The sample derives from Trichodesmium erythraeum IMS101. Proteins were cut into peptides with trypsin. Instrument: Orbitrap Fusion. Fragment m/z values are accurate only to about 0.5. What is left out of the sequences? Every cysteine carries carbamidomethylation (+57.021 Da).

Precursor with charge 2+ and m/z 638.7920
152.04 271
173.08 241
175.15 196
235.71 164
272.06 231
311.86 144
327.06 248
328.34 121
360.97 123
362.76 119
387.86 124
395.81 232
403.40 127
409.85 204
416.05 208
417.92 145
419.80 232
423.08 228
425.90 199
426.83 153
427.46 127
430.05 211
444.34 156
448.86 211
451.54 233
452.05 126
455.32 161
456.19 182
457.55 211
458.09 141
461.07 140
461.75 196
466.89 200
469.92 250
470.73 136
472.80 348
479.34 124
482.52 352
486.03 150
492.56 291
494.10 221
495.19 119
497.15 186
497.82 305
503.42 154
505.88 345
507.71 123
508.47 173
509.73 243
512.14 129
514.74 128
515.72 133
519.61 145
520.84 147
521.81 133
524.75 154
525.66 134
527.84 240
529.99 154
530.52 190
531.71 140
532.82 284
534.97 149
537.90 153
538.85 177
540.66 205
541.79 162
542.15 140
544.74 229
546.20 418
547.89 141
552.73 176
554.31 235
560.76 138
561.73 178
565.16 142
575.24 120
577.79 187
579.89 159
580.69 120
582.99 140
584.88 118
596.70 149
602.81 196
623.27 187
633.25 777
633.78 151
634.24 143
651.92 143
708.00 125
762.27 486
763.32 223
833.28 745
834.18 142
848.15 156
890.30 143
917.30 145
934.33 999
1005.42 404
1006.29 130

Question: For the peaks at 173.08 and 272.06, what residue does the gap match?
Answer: The residue matching the gap of 98.98 is valine (V), residue mass 99.07.

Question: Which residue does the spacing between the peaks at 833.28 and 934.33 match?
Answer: Delta = 101.05; match: threonine (T) (residue mass 101.05).

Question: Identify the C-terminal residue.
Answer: Arginine (R)

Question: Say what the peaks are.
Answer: 175.15 -> y1, 546.20 -> y5, 633.25 -> y6, 762.27 -> y7, 833.28 -> y8, 934.33 -> y9, 1005.42 -> y10, 173.08 -> b2, 272.06 -> b3, 917.30 -> y9-NH3, 497.15 -> b6-H2O, 763.32 -> y7 M+1, 834.18 -> y8 M+1, 1006.29 -> y10 M+1

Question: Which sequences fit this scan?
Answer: GDVATAESANADR [99%]

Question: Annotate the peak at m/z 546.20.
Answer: The peak at m/z 546.20 is assigned to y5, which represents the last 5 residues (ANADR), charge 1+.

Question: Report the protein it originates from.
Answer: Glutathione S-transferase-like (Tery_2440, Q112B9), residues 220 to 232.

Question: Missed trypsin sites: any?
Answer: None.

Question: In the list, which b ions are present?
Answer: b2 and b3.